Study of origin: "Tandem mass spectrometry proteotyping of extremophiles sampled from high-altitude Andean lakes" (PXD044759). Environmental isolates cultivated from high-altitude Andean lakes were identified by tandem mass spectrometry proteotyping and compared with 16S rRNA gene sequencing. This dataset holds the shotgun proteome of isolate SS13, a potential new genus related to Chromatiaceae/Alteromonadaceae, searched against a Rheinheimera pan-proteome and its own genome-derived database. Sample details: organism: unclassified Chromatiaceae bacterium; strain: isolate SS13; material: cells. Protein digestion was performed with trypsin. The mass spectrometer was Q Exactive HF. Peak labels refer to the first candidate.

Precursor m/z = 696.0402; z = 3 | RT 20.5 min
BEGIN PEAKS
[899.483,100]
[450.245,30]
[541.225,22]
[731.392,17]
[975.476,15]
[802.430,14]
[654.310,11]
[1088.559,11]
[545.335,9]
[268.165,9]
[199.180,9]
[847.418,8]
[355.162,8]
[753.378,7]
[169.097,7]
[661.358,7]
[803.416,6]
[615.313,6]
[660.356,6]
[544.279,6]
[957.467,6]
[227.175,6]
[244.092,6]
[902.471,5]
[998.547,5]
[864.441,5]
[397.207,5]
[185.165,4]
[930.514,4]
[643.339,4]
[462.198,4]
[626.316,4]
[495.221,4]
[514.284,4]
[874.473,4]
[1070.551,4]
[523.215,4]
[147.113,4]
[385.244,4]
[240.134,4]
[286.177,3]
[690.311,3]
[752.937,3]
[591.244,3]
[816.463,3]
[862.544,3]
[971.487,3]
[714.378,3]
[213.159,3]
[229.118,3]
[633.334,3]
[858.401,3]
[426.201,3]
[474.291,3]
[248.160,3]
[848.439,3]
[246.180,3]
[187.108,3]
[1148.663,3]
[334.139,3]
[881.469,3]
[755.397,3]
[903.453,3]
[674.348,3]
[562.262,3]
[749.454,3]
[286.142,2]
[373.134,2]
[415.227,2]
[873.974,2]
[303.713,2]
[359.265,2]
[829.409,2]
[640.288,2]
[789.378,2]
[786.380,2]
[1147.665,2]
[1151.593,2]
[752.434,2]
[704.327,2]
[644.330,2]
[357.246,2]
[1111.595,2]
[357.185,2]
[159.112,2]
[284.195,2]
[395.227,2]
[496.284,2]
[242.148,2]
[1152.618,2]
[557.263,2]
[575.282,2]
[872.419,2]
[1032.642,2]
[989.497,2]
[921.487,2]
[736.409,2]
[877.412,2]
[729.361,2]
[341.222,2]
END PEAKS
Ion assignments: y9 at 899.48 | y9++ at 450.25 | int(PAADAD) at 541.23 | y7 at 731.39 | b9 at 975.48 | y8 at 802.43 | b10 at 1088.56 | y5 at 545.34 | b3-H2O at 268.17 | b8 at 847.42 | int(PAAD) at 355.16 | b2-H2O at 169.10 | b6 at 661.36 | y6 at 660.36 | b9-H2O at 957.47 | int(DQ) at 244.09 | y10 at 998.55 | int(LV-CO) at 185.17 | b6-H2O at 643.34 | int(FADQ) at 462.20 | b5 at 514.28 | b10-H2O at 1070.55 | y1 at 147.11 | b4 at 385.24 | int(PAA) at 240.13 | b3 at 286.18 | b7-H2O at 714.38 | int(LV) at 213.16 | int(VE) at 229.12 | int(PAADA) at 426.20 | y4 at 474.29 | y2 at 246.18 | b2 at 187.11 | int(FAD) at 334.14 | y9-H2O at 881.47 | int(ADAD) at 373.13 | y3 at 359.27 | b8-H2O at 829.41 | a4 at 357.25 | a2 at 159.11 | int(QL) at 242.15
Peptide candidates: {"VSVVEFADQLVPAADADLVK": "50%", "VSVVEFADQLVPAADADIVK": "50%"}
Neutral mass: 2085.099 Da
Probable second peptide in the scan: ILIDGAPMKDGILLQIFTK, charge 3, m/z 696.07; its peaks: b2 at 227.18 | y2 at 248.16 | y3 at 395.23 | y6 at 749.45 | y7 at 862.54 | y9 at 1032.64 | y10 at 1147.67